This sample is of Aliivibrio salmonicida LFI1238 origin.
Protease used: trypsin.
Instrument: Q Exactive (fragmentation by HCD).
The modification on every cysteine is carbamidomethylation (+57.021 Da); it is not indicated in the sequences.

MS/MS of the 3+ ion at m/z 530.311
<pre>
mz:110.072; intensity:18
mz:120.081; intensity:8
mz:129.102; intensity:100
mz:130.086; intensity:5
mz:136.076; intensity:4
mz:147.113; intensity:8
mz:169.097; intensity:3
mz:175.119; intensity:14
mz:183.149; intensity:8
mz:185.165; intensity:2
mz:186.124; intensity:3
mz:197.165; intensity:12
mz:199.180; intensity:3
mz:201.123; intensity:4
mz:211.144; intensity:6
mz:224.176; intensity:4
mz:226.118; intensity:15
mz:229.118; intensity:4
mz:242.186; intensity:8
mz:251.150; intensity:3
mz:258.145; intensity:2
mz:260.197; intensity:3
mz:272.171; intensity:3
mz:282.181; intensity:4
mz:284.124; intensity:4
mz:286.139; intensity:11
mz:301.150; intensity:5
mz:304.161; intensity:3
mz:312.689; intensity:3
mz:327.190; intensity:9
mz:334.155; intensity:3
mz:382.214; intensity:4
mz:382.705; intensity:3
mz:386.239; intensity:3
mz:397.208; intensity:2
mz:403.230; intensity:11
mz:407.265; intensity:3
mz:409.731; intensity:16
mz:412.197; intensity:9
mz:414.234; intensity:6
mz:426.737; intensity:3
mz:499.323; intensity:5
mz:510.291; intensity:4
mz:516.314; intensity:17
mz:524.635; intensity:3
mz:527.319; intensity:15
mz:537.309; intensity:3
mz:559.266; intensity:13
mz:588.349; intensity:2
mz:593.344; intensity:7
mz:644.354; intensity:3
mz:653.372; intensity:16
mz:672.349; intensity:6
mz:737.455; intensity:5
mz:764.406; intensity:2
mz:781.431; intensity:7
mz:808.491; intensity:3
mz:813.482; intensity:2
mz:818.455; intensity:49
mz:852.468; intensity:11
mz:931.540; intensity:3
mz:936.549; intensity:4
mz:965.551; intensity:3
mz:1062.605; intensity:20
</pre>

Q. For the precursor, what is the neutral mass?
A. 1587.911 Da, from (m/z − 1.00728) × 3.

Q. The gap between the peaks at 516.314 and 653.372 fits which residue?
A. A residue mass of 137.059, that of histidine (H), matches the observed gap of 137.058.

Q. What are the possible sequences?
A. KGDIIPLAQHLVER [0.99]

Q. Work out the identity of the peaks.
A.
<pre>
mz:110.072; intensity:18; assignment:imm H
mz:120.081; intensity:8; assignment:unassigned
mz:129.102; intensity:100; assignment:unassigned
mz:130.086; intensity:5; assignment:unassigned
mz:136.076; intensity:4; assignment:unassigned
mz:147.113; intensity:8; assignment:unassigned
mz:169.097; intensity:3; assignment:b2-NH3
mz:175.119; intensity:14; assignment:y1
mz:183.149; intensity:8; assignment:unassigned
mz:185.165; intensity:2; assignment:unassigned
mz:186.124; intensity:3; assignment:b2
mz:197.165; intensity:12; assignment:unassigned
mz:199.180; intensity:3; assignment:unassigned
mz:201.123; intensity:4; assignment:unassigned
mz:211.144; intensity:6; assignment:unassigned
mz:224.176; intensity:4; assignment:unassigned
mz:226.118; intensity:15; assignment:unassigned
mz:229.118; intensity:4; assignment:unassigned
mz:242.186; intensity:8; assignment:unassigned
mz:251.150; intensity:3; assignment:unassigned
mz:258.145; intensity:2; assignment:unassigned
mz:260.197; intensity:3; assignment:unassigned
mz:272.171; intensity:3; assignment:unassigned
mz:282.181; intensity:4; assignment:PLA internal
mz:284.124; intensity:4; assignment:b3-NH3
mz:286.139; intensity:11; assignment:GDI internal
mz:301.150; intensity:5; assignment:b3
mz:304.161; intensity:3; assignment:y2
mz:312.689; intensity:3; assignment:b6^2+
mz:327.190; intensity:9; assignment:y5^2+
mz:334.155; intensity:3; assignment:unassigned
mz:382.214; intensity:4; assignment:y6-H2O^2+
mz:382.705; intensity:3; assignment:y6-NH3^2+
mz:386.239; intensity:3; assignment:a4
mz:397.208; intensity:2; assignment:b4-NH3
mz:403.230; intensity:11; assignment:y3
mz:407.265; intensity:3; assignment:unassigned
mz:409.731; intensity:16; assignment:unassigned
mz:412.197; intensity:9; assignment:unassigned
mz:414.234; intensity:6; assignment:b4
mz:426.737; intensity:3; assignment:y7^2+
mz:499.323; intensity:5; assignment:a5
mz:510.291; intensity:4; assignment:b5-NH3
mz:516.314; intensity:17; assignment:y4
mz:524.635; intensity:3; assignment:prec-NH3^3+
mz:527.319; intensity:15; assignment:b5
mz:537.309; intensity:3; assignment:b10^2+
mz:559.266; intensity:13; assignment:unassigned
mz:588.349; intensity:2; assignment:y10^2+
mz:593.344; intensity:7; assignment:unassigned
mz:644.354; intensity:3; assignment:unassigned
mz:653.372; intensity:16; assignment:y5
mz:672.349; intensity:6; assignment:unassigned
mz:737.455; intensity:5; assignment:b7
mz:764.406; intensity:2; assignment:y6-NH3
mz:781.431; intensity:7; assignment:y6
mz:808.491; intensity:3; assignment:b8
mz:813.482; intensity:2; assignment:unassigned
mz:818.455; intensity:49; assignment:unassigned
mz:852.468; intensity:11; assignment:y7
mz:931.540; intensity:3; assignment:unassigned
mz:936.549; intensity:4; assignment:b9
mz:965.551; intensity:3; assignment:y8
mz:1062.605; intensity:20; assignment:y9
</pre>

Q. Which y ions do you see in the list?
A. y1, y2, y3, y4, y5, y6, y7, y8, y9 and y10.

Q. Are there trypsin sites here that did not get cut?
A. Cleavage did not occur after K1; the total is 1.

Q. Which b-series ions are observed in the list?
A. b2, b3, b4, b5, b6, b7, b8, b9 and b10.